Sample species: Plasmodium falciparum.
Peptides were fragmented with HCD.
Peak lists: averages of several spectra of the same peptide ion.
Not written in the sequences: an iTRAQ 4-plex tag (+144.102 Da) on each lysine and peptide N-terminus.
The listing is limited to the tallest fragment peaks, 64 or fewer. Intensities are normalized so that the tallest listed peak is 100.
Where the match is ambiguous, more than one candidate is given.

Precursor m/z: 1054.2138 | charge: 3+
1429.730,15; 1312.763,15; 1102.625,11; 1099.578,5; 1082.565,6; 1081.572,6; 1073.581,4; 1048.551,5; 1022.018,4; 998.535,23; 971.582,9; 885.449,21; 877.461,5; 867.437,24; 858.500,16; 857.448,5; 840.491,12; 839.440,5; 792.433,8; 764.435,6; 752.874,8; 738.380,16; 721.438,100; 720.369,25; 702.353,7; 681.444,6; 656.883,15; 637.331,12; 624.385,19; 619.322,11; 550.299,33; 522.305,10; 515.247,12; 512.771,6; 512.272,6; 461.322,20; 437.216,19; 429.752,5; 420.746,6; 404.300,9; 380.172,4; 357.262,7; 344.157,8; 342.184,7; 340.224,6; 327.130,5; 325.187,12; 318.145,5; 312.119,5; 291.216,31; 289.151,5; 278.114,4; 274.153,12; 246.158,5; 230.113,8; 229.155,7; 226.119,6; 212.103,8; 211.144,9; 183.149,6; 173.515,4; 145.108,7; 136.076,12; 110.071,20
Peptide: EYLSTFITQNYETNPLMIHPYGIK, probability 99%
Cleavages seen: 18 of 23
Peak labels: 110.071 = imm H | 136.076 = imm Y | 145.108 = intact tag | 183.149 = internal PL-CO | 211.144 = internal PL | 212.103 = internal NP | 230.113 = internal TQ | 246.158 = a1 | 274.153 = b1 | 278.114 = internal NY | 291.216 = y1 | 318.145 = internal PYG | 325.187 = internal NPL | 342.184 = internal PLM | 344.157 = internal TQN | 404.300 = y2 | 429.752 = y6(2+) | 437.216 = b2 | 461.322 = y3 | 522.305 = a3 | 550.299 = b3 | 619.322 = b4-H2O | 624.385 = y4 | 637.331 = b4 | 656.883 = y10(2+) | 720.369 = b5-H2O | 721.438 = y5 | 738.380 = b5 | 764.435 = y12(2+) | 857.448 = a6 | 858.500 = y6 | 867.437 = b6-H2O | 885.449 = b6 | 971.582 = y7 | 998.535 = b7 | 1081.572 = b8-H2O | 1082.565 = b8-H2O iso1 | 1099.578 = b8 | 1102.625 = y8 | 1312.763 = y10